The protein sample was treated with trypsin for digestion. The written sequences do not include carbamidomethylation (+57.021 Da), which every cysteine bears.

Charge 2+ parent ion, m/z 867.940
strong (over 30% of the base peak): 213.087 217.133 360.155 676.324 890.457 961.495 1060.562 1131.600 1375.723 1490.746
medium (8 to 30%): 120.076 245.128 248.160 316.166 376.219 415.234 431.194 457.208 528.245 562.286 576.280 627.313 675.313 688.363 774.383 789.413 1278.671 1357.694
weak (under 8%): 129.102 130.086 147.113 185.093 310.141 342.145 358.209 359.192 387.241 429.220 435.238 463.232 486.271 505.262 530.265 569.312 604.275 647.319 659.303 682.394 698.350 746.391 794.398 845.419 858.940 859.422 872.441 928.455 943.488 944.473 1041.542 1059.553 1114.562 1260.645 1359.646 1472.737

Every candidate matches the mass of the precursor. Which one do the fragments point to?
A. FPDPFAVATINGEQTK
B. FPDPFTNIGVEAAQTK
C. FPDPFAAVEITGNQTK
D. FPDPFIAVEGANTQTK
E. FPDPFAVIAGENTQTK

A, peptide FPDPFAVATINGEQTK.

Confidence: 0.99
Peaks accounted for: 129.10 is y(1)-18; 130.09 is y(1)-17; 147.11 is y(1); 185.09 is internal PD-28; 213.09 is internal PD; 217.13 is a(2); 245.13 is b(2); 248.16 is y(2); 310.14 is internal PDP; 316.17 is internal PFA; 342.15 is b(3)-18; 358.21 is y(3)-18; 359.19 is y(3)-17; 360.16 is b(3); 376.22 is y(3); 415.23 is internal PFAV; 431.19 is internal DPFA; 457.21 is b(4); 486.27 is internal PFAVA; 505.26 is y(4); 528.25 is internal PDPFA; 562.29 is y(5); 576.28 is a(5); 604.28 is b(5); 627.31 is internal PDPFAV; 647.32 is a(6); 659.30 is y(6)-17; 675.31 is b(6); 676.32 is y(6); 688.36 is y(13)^2; 746.39 is a(7); 774.38 is b(7); 789.41 is y(7); 794.40 is y(15)^2; 845.42 is b(8); 858.94 is p-18^2; 859.42 is p-17^2; 872.44 is y(8)-18; 890.46 is y(8); 928.46 is b(9)-18; 943.49 is y(9)-18; 944.47 is y(9)-17; 961.50 is y(9); 1041.54 is b(10)-18; 1059.55 is b(10); 1060.56 is y(10); 1131.60 is y(11); 1278.67 is y(12); 1359.65 is b(13); 1375.72 is y(13); 1472.74 is y(14)-18; 1490.75 is y(14)